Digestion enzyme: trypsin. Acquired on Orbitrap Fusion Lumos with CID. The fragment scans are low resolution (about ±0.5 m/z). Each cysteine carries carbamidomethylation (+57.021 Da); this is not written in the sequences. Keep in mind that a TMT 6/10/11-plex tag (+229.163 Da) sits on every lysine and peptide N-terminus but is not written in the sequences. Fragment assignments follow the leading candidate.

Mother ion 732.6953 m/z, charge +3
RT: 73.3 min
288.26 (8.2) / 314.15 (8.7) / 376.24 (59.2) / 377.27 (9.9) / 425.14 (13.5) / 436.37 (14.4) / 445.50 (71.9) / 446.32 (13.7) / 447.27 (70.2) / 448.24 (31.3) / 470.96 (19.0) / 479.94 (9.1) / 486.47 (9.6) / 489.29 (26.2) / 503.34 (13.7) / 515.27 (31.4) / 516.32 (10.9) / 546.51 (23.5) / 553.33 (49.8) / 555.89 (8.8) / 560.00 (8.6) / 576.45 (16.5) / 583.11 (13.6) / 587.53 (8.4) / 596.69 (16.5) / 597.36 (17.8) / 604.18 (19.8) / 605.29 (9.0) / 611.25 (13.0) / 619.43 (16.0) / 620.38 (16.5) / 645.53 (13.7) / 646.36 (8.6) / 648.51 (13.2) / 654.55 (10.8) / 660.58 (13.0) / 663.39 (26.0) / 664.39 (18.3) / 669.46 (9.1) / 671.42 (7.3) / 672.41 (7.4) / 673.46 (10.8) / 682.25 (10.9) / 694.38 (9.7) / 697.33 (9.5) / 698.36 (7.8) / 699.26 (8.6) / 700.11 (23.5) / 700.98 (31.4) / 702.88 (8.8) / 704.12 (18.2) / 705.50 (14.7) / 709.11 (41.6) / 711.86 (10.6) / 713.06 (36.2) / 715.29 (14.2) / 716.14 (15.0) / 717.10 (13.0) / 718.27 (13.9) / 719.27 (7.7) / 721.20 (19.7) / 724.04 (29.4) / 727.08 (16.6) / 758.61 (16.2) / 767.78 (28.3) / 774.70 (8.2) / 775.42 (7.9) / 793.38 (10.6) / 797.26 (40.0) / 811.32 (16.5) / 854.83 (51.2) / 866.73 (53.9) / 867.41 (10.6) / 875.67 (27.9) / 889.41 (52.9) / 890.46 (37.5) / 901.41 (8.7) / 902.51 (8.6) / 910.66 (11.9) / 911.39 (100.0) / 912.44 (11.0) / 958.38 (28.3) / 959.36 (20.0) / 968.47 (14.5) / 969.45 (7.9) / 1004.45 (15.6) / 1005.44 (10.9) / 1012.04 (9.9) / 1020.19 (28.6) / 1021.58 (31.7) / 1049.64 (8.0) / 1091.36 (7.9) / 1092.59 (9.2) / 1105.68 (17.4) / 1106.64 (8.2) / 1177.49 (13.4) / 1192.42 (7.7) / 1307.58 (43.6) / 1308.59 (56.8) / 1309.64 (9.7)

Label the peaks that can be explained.
y1 +K at 376.24; y2 +A at 447.27; y3 +E at 576.45; y4 +S at 663.39; y6 +PE at 889.41; y6 2+ at 445.50; y7 +D at 1004.45; y8 +S at 1091.36; y8 2+ at 546.51; y10 2+ +GF at 648.51; b3 +GDL at 515.27; b5 +PS at 699.26; b7 +DS at 901.41; b8 +G at 958.38; b8 2+ at 479.94; b9 2+ +F at 553.33; b10 +S at 1192.42; b10 2+ at 596.69; b11 +D at 1307.58; b11 2+ at 654.55; b12 2+ +P at 702.88; b16 2+ at 911.39; y5-NH3 at 775.42; a5 at 671.42; y1 isotope at 377.27; b3 isotope at 516.32; y6 isotope at 890.46; b8 isotope at 959.36; y7 isotope at 1005.44

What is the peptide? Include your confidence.
GDLPSDSGFSDPESEAK, probability 0.99

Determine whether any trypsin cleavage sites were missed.
None.

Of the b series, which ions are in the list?
b3, b5, b7, b8, b9, b10, b11, b12 and b16.

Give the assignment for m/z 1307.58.
m/z 1307.58 is assigned as b11, that is, the first 11 residues (GDLPSDSGFSD), charge 1+.

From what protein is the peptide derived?
Histone-lysine N-methyltransferase, H3 lysine-79 specific (DOT1L, Q8TEK3), residues 1026 to 1042.